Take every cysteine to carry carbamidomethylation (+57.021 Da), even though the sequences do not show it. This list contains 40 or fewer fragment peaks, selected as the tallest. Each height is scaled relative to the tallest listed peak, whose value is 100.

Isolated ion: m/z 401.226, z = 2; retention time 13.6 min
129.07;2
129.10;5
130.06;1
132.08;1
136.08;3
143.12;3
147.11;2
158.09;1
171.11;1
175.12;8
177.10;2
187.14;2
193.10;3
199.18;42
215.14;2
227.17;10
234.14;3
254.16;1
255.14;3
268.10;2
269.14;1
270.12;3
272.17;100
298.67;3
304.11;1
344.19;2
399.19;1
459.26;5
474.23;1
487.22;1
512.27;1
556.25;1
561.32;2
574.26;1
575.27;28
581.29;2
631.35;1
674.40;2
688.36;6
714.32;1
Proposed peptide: IITSDPR (confident)
Modified residues: none
Calculated mass: 800.4392 Da
Backbone bonds with an ion: 5 of 6
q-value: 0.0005
Organism: Caenorhabditis elegans
Measured neutral mass: 800.437 Da
Peak identities:
158.09 → y1-17
175.12 → y1
187.14 → internal IT-28
199.18 → a2
215.14 → internal IT
227.17 → b2
254.16 → y2-18
255.14 → y2-17
272.17 → y2
304.11 → internal TSD
474.23 → y4
512.27 → b5-18
575.27 → y5
688.36 → y6

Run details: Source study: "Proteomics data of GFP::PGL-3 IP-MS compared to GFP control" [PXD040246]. The sample derives from Caenorhabditis elegans. Experimental condition: material: embryos; treatment: heat stress (26 °C); extract: GFP-Trap immunoprecipitation. Digestion protease: trypsin. The peptide ions were fragmented by HCD; the mass spectrometer was Orbitrap Exploris 480.